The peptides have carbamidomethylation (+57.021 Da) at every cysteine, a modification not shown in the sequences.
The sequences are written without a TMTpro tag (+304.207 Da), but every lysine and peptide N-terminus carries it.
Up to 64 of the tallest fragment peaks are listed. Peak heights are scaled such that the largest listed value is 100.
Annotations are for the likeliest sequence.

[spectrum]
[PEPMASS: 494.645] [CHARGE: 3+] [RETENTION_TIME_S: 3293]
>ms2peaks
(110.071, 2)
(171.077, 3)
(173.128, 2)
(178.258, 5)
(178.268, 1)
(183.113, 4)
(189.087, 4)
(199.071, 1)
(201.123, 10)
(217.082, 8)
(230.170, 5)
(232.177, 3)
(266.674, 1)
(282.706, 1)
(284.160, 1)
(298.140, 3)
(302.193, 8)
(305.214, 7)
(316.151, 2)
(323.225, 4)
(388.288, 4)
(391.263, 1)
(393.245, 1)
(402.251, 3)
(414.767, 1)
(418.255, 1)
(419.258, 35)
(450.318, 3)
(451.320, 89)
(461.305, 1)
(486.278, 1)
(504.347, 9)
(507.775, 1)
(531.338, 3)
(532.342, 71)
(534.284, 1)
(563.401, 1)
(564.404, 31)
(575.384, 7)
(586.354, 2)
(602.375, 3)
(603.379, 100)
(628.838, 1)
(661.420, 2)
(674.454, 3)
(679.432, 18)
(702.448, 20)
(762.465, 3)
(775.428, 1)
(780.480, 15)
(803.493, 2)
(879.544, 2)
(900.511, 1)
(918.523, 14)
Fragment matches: b3 603.379 | y1 451.320 | b2 532.342 | b1 419.258 | y2 564.404 | b4 702.448 | y3 679.432 | y4 780.480 | b6 918.523 | internal VT 201.123 | a2 504.347 | internal TD 217.082 | a3 575.384 | cleaved tag 305.214 | internal VT-H2O 183.113 | internal TD-CO 189.087 | internal VTD-H2O 298.140 | a4 674.454 | y4-H2O 762.465 | y5 879.544 | y3-H2O 661.420 | b5 803.493 | internal VT-CO 173.128 | b3-NH3 586.354 | internal VTD 316.151 | y2 2+ 282.706 | internal TD-H2O 199.071 | b6-H2O 900.511 | a1 391.263
Call: NLAVTDIK
Certainty: 0.99
Theoretical neutral mass: 1480.9110 Da
Intensity explained: 88%
Cleavages seen: 7 of 7
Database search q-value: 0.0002
Protein: Titin (Ttn, A2ASS6)
Protein's organism: Mus musculus
Observed mass: 1480.913 Da
Order taken from the database: none

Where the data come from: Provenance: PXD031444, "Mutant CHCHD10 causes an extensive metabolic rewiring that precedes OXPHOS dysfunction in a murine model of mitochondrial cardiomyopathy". Derived from Mus musculus. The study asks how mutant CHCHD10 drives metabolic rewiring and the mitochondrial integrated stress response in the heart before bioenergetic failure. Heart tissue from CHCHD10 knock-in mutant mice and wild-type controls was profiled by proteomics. Sample conditions: material: heart. Enzyme: trypsin. For these measurements the instrument was Orbitrap Fusion Lumos and fragmentation was done by HCD.